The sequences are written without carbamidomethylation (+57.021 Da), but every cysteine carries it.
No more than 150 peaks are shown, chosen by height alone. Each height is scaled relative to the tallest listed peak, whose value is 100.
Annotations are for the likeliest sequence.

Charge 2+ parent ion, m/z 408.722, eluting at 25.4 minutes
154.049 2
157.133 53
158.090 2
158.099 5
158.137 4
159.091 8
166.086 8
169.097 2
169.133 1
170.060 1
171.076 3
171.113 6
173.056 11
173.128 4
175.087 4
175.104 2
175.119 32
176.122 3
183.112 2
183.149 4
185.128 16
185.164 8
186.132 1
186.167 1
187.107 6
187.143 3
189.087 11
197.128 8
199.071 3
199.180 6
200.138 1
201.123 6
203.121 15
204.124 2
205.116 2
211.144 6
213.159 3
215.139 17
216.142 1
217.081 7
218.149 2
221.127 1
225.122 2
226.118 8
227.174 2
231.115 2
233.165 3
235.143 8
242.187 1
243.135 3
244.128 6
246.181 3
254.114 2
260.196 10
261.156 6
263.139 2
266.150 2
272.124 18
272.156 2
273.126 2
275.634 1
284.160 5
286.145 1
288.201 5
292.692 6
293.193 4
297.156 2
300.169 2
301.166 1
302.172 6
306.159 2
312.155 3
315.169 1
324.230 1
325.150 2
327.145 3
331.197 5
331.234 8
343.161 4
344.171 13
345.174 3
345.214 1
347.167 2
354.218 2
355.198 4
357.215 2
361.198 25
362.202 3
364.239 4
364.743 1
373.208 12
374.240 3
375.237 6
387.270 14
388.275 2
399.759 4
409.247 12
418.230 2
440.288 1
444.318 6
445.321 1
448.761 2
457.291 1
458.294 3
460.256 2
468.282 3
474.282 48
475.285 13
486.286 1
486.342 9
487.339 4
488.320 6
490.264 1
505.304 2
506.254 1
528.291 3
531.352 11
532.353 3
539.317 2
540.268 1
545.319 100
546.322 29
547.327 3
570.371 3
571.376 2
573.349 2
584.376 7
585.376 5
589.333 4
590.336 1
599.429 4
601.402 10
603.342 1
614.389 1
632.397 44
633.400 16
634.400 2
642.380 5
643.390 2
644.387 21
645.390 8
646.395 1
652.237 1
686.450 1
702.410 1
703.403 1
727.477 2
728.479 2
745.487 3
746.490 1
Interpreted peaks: 158.090 y1-17, 159.091 immonium W, 173.056 b2, 175.119 y1, 176.122 y1 13C, 244.128 a3, 254.114 b3-18, 272.124 b3, 273.126 b3 13C, 315.169 a4, 325.150 b4-18, 343.161 b4, 344.171 y2-17, 345.174 y2-17 13C, 361.198 y2, 362.202 y2 13C, 474.282 y3, 475.285 y3 13C, 528.291 y4-17, 545.319 y4, 546.322 y4 13C, 547.327 y4 13C2, 644.387 y5, 645.390 y5 13C, 646.395 y5 13C2
Interpretation: GDVAIWR
Assignment confidence: very high
Modified residues: none; Cleavages seen: 5 of 6; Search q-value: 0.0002; Observed mass: 815.429 Da
Probable co-eluting peptide: ALTSLALK (2+, m/z 408.76): 185.128 b2, 260.196 y2, 331.234 y3, 373.208 b4, 444.318 y4, 531.352 y5, 632.397 y6

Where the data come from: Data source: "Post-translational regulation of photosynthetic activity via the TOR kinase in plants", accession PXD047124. Source organism: Nicotiana benthamiana. Recorded for this sample: material: leaf; treatment: biotin labelling; time: 30 min; extract: streptavidin enrichment of biotinylated proteins. Proteolysis was carried out with trypsin. MS/MS on Q Exactive, fragmentation by HCD.